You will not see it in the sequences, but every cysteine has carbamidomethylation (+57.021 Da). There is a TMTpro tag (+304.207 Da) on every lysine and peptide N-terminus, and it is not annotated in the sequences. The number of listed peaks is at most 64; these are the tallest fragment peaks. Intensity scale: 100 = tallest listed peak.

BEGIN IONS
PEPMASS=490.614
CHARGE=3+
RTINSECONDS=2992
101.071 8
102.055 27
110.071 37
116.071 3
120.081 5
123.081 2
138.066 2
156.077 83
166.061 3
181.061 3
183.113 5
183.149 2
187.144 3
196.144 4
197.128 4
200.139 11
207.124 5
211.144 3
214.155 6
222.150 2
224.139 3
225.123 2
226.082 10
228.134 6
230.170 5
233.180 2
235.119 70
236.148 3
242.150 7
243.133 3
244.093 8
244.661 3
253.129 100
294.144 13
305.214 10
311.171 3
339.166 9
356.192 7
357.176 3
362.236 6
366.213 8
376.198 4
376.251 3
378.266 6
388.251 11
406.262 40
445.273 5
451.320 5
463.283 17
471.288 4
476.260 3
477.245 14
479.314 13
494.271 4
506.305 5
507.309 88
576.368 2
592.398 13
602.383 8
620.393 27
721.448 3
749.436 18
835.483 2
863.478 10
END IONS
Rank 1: TTIENIQLPH [99%]
Formula: C59[13C]7H109N15[15N]2O20
Calculated mass: 1468.8210 Da
Intensity explained: 83%
Backbone bonds with an ion: 9 of 9
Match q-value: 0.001
Cleavage: one end was not made by the enzyme
Order taken from the database: none
What each peak is: Q immonium (101.071), E immonium (102.055), H immonium (110.071), y1-H2O (138.066), y1 (156.077), LP-CO internal (183.149), NI-CO internal (200.139), LP internal (211.144), IQ-CO internal (214.155), IE-H2O internal (225.123), EN-H2O internal (226.082), NI internal (228.134), y2-H2O (235.119), IQ internal (242.150), IE internal (243.133), EN internal (244.093), y2 (253.129), intact tag (305.214), IEN-H2O internal (339.166), NIQ internal (356.192), IEN internal (357.176), y3 (366.213), a1 (378.266), b1 (406.262), y4-H2O (476.260), y4-NH3 (477.245), a2 (479.314), y4 (494.271), b2 (507.309), a3 (592.398), b3-H2O (602.383), b3 (620.393), b4 (749.436), a5 (835.483), b5 (863.478)

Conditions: Biological source: Homo sapiens. Recorded for this sample: strain: HEK293; material: cells; fraction: 8. Enzymatic digestion was performed using trypsin. Spectra were acquired by HCD fragmentation; the instrument was Q Exactive.